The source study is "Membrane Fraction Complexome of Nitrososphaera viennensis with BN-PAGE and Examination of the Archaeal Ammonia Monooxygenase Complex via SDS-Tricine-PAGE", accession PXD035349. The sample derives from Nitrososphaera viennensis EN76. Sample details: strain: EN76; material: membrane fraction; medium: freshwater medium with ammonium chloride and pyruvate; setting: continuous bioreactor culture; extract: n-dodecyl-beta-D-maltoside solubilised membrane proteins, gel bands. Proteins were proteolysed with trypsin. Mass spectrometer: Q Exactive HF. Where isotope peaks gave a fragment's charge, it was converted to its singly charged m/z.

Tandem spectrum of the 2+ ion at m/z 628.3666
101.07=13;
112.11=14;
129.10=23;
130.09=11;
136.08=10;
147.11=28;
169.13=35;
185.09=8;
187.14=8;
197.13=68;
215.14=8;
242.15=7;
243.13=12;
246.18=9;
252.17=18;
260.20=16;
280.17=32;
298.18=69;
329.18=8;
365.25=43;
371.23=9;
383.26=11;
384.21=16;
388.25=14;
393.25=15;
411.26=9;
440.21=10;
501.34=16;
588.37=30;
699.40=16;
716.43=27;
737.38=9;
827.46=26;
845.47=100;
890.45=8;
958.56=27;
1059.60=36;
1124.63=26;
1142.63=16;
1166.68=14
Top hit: (+26)-IGTIEQSLQIK - 40%
Identified fragments:
101.07=13 [Q immonium];
112.11=14 [a1];
129.10=23 [y1-H2O];
130.09=11 [y1-NH3];
136.08=10 [unassigned];
147.11=28 [y1];
169.13=35 [a2];
185.09=8 [unassigned];
187.14=8 [internal TI-CO];
197.13=68 [b2];
215.14=8 [internal TI];
242.15=7 [internal LQ];
243.13=12 [internal IE];
246.18=9 [unassigned];
252.17=18 [unassigned];
260.20=16 [y2];
280.17=32 [b3-H2O];
298.18=69 [b3];
329.18=8 [internal QSL];
365.25=43 [unassigned];
371.23=9 [y3-NH3];
383.26=11 [a4];
384.21=16 [unassigned];
388.25=14 [y3];
393.25=15 [b4-H2O];
411.26=9 [b4];
440.21=10 [unassigned];
501.34=16 [y4];
588.37=30 [y5];
699.40=16 [y6-NH3];
716.43=27 [y6];
737.38=9 [b7-H2O];
827.46=26 [y7-H2O];
845.47=100 [y7];
890.45=8 [unassigned];
958.56=27 [y8];
1059.60=36 [y9];
1124.63=26 [unassigned];
1142.63=16 [unassigned];
1166.68=14 [unassigned]